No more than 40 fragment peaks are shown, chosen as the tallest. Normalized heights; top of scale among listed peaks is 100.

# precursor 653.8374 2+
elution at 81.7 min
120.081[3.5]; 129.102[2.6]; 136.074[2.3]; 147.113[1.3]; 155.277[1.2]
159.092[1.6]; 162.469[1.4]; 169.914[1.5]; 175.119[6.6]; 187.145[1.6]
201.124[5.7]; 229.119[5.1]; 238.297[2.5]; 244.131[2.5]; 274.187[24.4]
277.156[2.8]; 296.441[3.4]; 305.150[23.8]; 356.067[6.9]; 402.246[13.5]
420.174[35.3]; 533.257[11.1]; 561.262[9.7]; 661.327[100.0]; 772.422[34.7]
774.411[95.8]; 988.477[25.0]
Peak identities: 175.12 [y1 +R], 274.19 [y2 +V], 661.33 [y6], 774.41 [y7 +I], 305.15 [b2 +[Formyl]-YL], 420.17 [b3 +D], 533.26 [b4 +L], 277.16 [a2], 201.12 [int LD-CO], 229.12 [int LD], 136.07 [Y immonium]
Candidate: [Formyl]-YLDLIANSDVR
Match probability: 0.90
Monoisotopic mass: 1305.6565 Da | Error: +2.9 ppm | Bonds covered: 6 of 10 | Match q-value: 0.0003 | Protein's organism: Chlamydomonas reinhardtii | Precursor neutral mass: 1305.660 Da | Order not shown by the fragments: Y1-L2, A6-D9

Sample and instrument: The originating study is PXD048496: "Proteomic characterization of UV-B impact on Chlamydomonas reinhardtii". In terms of species, the sample is from Chlamydomonas reinhardtii. The study examines how UV-B exposure changes the proteome of the green alga Chlamydomonas reinhardtii, with attention to photoprotection and light-harvesting complex proteins. Cells were exposed to UV-B or kept under a UV-B-blocking filter, both under dim white light, for 16 h, in three biological replicates each. The sample: material: cells, membrane-enriched pellet; treatment: UV-B; time: 16 h; medium: High Salt Medium. The digesting enzyme was trypsin. Spectrometer: Q Exactive HF.